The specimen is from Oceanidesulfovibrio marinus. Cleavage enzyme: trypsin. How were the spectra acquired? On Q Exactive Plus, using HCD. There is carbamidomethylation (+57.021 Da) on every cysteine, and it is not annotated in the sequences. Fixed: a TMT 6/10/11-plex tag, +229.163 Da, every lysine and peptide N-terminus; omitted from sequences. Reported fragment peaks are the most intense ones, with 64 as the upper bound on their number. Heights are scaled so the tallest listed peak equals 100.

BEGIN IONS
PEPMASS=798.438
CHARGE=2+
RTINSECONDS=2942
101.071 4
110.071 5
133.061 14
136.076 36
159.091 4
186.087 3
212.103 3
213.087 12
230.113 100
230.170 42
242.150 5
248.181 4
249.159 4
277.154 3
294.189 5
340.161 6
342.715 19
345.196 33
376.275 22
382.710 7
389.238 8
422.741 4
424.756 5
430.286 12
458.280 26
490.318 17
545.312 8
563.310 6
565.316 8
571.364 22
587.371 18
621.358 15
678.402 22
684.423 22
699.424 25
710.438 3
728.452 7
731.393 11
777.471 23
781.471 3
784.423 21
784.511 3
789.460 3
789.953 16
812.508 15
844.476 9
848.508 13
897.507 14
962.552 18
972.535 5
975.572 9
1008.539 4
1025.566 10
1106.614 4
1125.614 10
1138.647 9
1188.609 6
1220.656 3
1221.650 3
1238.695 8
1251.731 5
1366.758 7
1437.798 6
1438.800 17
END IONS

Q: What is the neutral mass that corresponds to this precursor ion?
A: 1594.861 Da, where the mass equals 2 times (m/z − 1.00728).

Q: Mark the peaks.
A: imm Q = 101.071 | y1 = 133.061 | imm Y = 136.076 | y2-H2O = 212.103 | y2-NH3 = 213.087 | y2 = 230.113 | cleaved tag = 230.170 | y3-H2O = 340.161 | b3 = 565.316 | b4 = 678.402 | b5 = 777.471 | b6 = 848.508 | b7 = 962.552 | b8 = 1125.614 | b9 = 1238.695 | b10 = 1366.758

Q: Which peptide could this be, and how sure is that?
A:
- TYALVANYLQPN | very high, 99%